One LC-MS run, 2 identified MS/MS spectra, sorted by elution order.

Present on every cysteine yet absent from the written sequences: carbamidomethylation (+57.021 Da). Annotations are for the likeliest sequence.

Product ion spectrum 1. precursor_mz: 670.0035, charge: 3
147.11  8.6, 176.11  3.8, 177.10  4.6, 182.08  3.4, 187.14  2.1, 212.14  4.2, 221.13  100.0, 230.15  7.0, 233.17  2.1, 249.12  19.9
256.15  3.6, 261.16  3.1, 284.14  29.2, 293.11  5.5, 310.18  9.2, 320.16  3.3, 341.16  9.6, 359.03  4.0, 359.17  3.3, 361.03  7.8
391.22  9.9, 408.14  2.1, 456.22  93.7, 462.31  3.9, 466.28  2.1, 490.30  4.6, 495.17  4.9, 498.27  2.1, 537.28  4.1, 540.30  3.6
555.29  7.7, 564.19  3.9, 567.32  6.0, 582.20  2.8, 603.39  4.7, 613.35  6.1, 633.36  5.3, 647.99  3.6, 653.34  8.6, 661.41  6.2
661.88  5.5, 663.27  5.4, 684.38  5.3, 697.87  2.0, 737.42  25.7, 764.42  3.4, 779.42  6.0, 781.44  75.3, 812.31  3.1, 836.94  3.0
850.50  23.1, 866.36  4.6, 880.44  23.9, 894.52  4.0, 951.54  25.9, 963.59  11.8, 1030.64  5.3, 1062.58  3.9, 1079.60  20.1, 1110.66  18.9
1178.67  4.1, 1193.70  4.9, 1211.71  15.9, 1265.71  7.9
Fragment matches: a(2) (221.13), y(6) (781.44), y(8) (951.54), y(15)(2+) (880.44), y(9) (1079.60), b(2) (249.12), y(6)(2+) (391.22), y(2) (310.18), y(1) (147.11), y(11) (1265.71), y(4) (613.35), y(13)(2+) (779.42), YE internal (293.11), y(11)(2+) (633.36), y(5) (684.38), SDYE internal (495.17), y(10) (1178.67), y(7) (894.52), y(9)-17 (1062.58), y(9)(2+) (540.30), y(6)-17 (764.42), b(7)-18 (812.31), DYE internal (408.14), y(3) (466.28), y(12)(2+) (697.87)
Top candidate: TFSDYESVQGLPAFRYK (prob. 0.99)

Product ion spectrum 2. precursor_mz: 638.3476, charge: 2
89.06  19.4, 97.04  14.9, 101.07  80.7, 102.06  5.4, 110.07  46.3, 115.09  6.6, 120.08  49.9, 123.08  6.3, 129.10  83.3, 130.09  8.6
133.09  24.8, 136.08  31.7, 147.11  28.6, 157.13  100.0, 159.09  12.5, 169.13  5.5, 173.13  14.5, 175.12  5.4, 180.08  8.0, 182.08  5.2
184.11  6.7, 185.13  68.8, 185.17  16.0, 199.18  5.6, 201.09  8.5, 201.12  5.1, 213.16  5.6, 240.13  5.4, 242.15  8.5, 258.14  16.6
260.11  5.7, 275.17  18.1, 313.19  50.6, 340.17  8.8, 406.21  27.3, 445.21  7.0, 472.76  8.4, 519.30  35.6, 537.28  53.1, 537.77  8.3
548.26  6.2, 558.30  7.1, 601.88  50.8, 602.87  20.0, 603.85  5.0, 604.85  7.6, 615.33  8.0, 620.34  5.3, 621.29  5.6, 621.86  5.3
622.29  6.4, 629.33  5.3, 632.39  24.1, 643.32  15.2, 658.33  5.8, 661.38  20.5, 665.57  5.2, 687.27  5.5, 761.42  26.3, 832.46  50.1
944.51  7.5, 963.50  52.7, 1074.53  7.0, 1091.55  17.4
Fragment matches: a(2) (157.13), y(1)-18 (129.10), imm(Q) (101.07), b(2) (185.13), y(9)-18(2+) (537.28), y(8) (963.50), b(3) (313.19), y(7) (832.46), y(4) (519.30), y(1) (147.11), y(3) (406.21), y(6) (761.42), y(5) (632.39), y(2) (275.17), y(2)-17 (258.14), y(1)-17 (130.09), AE internal (201.09), LQ internal (242.15), y(9)-17(2+) (537.77), y(9)-17 (1074.53), QM internal (260.11), imm(E) (102.06)
Top candidate: ALQMAEILMQK (prob. 0.99)

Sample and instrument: This sample is of Homo sapiens origin. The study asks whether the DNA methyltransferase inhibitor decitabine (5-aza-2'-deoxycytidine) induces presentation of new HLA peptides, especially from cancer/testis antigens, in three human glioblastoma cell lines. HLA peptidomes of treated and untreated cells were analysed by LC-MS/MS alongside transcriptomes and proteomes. The sample: material: glioblastoma cell line cells. Fragmentation used: HCD.